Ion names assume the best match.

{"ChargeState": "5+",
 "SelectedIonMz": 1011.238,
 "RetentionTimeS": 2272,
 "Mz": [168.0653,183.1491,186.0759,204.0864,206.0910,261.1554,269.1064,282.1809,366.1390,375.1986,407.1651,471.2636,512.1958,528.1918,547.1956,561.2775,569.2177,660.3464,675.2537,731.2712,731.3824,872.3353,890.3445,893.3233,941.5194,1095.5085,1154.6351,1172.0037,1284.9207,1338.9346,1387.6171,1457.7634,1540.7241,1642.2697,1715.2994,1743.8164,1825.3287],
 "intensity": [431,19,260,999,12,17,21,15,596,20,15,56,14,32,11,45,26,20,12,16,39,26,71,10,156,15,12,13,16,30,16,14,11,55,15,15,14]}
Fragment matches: 168.0653 HexNAc-2H2O oxonium, 186.0759 HexNAc-H2O oxonium, 204.0864 HexNAc oxonium, 261.1554 y3, 269.1064 b2, 282.1809 int PIA, 366.1390 HexHexNAc oxonium, 375.1986 y4, 471.2636 y9++, 512.1958 HexHexNAcFuc oxonium, 528.1918 Hex2HexNAc oxonium, 547.1956 b4, 561.2775 y5, 660.3464 y6, 675.2537 b5, 731.3824 y7, 872.3353 b7-H2O, 890.3445 b7, 941.5194 y9, 1154.6351 y11, 1457.7634 y14, 1540.7241 Y0++, 1642.2697 Y1++, 1715.2994 Y1+Fuc++, 1743.8164 Y2++
Leading candidate: MHYDQSQPPYYN(HexNAc5Hex5Fuc1)VTAMNVPIAVWNGGK
Reliability: 90%
Modifications: an N-glycan of composition HexNAc5Hex5Fuc1 on N12 | Theoretical neutral mass: 5051.1509 Da | Matched intensity: 94% | Observed mass: 5051.154 Da

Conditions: Protease used: trypsin. Acquired with HCD fragmentation.